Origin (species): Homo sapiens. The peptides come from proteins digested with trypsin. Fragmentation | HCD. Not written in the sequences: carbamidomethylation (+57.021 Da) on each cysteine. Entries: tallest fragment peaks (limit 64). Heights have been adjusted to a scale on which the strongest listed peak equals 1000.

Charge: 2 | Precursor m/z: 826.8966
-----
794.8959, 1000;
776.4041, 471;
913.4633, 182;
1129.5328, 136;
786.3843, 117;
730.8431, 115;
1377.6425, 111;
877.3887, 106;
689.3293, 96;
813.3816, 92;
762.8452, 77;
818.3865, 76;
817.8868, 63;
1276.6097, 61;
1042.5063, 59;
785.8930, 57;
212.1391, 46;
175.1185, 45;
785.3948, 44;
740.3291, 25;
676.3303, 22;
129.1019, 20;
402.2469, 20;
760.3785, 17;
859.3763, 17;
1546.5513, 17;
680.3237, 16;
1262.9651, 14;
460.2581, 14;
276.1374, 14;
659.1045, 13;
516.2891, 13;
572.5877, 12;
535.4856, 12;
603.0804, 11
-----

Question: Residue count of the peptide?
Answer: 13 residues.

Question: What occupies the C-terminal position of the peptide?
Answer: That is arginine (R).

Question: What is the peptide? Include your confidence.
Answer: KM[Oxidation]TFSEHPYNNLR (99%)

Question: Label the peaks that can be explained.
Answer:
175.1185 y1
212.1391 b2-CH4SO
276.1374 b2
402.2469 y3
460.2581 b4-CH4SO
516.2891 y4
676.3303 b6-CH4SO
680.3237 y11-H2O^2
689.3293 y11^2
730.8431 b12-H2O^2
740.3291 b6
762.8452 y12^2
776.4041 y6
794.8959 parent-CH4SO^2
817.8868 parent-H2O^2
818.3865 parent-NH3^2
859.3763 b7-H2O
877.3887 b7
913.4633 y7
1042.5063 y8
1129.5328 y9
1276.6097 y10
1377.6425 y11

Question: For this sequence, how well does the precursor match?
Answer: Error in ppm: +0.6 (calculated m/z 826.8961).

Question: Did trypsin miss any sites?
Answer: 1 in total, after K1.